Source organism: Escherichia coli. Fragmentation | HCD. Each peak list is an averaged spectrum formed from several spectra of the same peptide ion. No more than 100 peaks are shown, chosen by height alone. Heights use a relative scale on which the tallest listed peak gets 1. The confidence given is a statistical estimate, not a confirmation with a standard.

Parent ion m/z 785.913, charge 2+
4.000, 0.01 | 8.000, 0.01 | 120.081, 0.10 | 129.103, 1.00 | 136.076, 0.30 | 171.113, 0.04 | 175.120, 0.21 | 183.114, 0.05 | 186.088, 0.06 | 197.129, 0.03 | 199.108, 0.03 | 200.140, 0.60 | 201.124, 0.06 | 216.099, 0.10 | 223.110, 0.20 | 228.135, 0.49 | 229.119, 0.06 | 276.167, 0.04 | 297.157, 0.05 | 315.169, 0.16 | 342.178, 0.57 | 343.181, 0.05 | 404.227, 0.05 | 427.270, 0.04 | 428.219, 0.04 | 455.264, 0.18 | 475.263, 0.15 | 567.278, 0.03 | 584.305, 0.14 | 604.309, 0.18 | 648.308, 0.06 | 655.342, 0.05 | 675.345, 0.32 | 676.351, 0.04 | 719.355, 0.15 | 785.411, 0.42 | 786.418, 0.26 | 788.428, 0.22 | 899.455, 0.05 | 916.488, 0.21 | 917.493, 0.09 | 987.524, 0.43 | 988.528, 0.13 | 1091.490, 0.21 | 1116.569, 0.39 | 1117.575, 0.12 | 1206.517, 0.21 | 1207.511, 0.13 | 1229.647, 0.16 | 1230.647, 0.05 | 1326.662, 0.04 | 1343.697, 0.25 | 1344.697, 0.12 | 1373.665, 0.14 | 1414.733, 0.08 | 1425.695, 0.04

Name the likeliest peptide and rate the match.
[Carbamyl]-IANLEAQLAEAQTR
Estimated probability: 99%

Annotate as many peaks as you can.
129.103 [a1], 175.120 [y1], 186.088 [internal-AN], 200.140 [a2], 228.135 [b2], 276.167 [y2], 342.178 [b3], 343.181 [b3 M+1], 404.227 [y3], 427.270 [a4], 428.219 [internal-ANLE], 455.264 [b4], 475.263 [y4], 567.278 [b5-NH3], 584.305 [b5], 604.309 [y5], 655.342 [b6], 675.345 [y6], 676.351 [y6 M+1], 788.428 [y7], 899.455 [y8-NH3], 916.488 [y8], 917.493 [y8 M+1], 987.524 [y9], 988.528 [y9 M+1], 1116.569 [y10], 1117.575 [y10 M+1], 1229.647 [y11], 1230.647 [y11 M+1], 1326.662 [y12-NH3], 1343.697 [y12], 1344.697 [y12 M+1], 1414.733 [y13]

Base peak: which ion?
Peak at m/z 129.103, assigned a1: the first residue (I), charge 1+, minus CO.

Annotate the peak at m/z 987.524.
mz=987.524; ion=y9; description=the last 9 residues (AQLAEAQTR), charge 1+

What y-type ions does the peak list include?
y1, y2, y3, y4, y5, y6, y7, y8, y9, y10, y11, y12 and y13.